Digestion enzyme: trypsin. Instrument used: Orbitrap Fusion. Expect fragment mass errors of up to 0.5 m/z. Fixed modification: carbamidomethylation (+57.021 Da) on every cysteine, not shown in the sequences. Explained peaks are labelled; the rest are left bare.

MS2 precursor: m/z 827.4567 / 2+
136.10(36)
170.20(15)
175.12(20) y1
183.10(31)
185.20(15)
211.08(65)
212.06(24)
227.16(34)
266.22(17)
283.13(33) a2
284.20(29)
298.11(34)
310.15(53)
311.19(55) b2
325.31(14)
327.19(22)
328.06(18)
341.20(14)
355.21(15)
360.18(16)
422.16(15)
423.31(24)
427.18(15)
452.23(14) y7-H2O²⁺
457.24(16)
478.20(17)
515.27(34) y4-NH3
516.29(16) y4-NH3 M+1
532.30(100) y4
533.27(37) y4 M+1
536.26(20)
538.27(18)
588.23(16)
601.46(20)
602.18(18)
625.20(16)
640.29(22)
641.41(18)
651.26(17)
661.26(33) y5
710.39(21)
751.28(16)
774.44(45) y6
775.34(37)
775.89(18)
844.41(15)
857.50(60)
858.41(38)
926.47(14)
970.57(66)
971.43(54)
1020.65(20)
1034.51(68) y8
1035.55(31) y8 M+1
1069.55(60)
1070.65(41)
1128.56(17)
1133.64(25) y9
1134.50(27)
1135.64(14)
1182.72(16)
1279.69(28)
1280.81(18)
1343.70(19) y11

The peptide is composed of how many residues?
13 residues long.

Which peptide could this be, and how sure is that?
YFPLVLM[Oxidation]LEPLFR (confidence 99%)

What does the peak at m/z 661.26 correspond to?
The identity of the m/z 661.26 peak is y5: the last 5 residues (EPLFR), charge 1+.

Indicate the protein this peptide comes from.
Radical SAM (Tery_0220, Q119W6), residues 25 to 37.

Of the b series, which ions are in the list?
b2.

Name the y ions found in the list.
y1, y4, y5, y6, y8, y9 and y11.